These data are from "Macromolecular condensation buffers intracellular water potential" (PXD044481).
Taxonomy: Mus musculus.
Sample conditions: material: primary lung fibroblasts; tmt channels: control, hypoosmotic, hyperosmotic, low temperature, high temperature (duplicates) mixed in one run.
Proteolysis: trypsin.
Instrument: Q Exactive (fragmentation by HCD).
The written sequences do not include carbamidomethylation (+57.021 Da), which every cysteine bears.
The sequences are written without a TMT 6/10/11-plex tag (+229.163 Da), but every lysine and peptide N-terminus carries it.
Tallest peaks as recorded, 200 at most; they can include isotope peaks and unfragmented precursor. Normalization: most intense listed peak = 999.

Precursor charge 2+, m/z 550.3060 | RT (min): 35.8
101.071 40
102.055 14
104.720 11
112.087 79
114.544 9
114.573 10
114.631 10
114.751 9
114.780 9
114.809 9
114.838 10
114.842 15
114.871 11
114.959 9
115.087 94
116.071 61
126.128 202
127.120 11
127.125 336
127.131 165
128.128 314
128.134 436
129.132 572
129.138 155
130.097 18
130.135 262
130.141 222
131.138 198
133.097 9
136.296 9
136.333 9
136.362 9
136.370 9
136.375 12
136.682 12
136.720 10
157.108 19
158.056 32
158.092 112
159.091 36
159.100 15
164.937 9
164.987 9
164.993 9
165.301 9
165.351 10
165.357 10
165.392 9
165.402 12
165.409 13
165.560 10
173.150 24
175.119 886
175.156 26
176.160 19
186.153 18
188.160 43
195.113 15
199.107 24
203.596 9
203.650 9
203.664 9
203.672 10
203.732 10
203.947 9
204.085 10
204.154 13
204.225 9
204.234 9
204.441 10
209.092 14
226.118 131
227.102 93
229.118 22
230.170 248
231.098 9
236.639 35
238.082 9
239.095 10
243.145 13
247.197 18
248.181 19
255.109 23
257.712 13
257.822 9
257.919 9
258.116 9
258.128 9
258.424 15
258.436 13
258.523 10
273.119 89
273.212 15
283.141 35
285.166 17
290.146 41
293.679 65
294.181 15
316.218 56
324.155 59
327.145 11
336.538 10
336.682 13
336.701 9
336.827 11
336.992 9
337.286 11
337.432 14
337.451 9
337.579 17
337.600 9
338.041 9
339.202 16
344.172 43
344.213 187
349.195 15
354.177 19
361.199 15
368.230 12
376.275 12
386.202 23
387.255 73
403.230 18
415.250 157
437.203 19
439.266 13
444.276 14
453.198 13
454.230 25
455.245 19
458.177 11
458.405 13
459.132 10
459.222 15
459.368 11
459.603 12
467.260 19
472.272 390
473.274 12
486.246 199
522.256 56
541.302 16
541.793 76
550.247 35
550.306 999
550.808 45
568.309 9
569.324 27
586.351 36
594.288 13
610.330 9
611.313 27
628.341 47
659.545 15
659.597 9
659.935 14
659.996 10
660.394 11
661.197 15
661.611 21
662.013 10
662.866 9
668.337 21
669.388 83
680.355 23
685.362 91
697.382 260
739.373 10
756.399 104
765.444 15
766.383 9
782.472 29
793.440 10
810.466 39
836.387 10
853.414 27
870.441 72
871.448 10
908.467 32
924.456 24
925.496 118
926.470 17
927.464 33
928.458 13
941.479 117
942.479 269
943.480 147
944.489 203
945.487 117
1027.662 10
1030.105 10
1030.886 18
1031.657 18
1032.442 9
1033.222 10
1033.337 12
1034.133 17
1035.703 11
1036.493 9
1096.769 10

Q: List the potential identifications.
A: NAGPQIDR
Assignment confidence: 0.99

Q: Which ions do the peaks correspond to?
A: precursor++ 550.306, y1 175.119, reporter ion 129.132, reporter ion 128.134, b3 472.272, reporter ion 127.125, reporter ion 128.128, reporter ion 130.135, b5 697.382, cleaved tag 230.170, reporter ion 130.141, reporter ion 126.128, reporter ion 131.138, b1 344.213, reporter ion 127.131, b2 415.250, reporter ion 129.138, int. PQ 226.118, b7 925.496, y1-NH3 158.092, y7 756.399, y6 685.362, y2-NH3 273.119, a5 669.388, Imm-R-NH3 112.087, precursor-NH3++ 541.793, a2 387.255, a1 316.218, y5 628.341, precursor++ iso1 550.808, y2 290.146, Imm-Q 101.071, b6 810.466, int. GPQ 283.141, b7-NH3 908.467, a6 782.472, y5-NH3 611.313, b4 569.324, int. PQID 454.230, y3-NH3 386.202, b5-NH3 680.355, int. ID 229.118, y6-NH3 668.337, y1-H2O 157.108, b3-NH3 455.245, int. AGPQ 354.177, y3 403.230, int. PQI 339.202, precursor-H2O++ 541.302, a3 444.276, b3 iso1 473.274, reporter ion 127.120, b6-NH3 793.440, y7-NH3 739.373, y5-H2O 610.330

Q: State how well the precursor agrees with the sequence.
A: Calculation gives m/z 550.3065, hence an error of -0.9 ppm.

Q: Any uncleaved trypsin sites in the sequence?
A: There are none.

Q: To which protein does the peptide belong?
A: Glycogen debranching enzyme (Agl, F8VPN4), residues 1221 to 1228.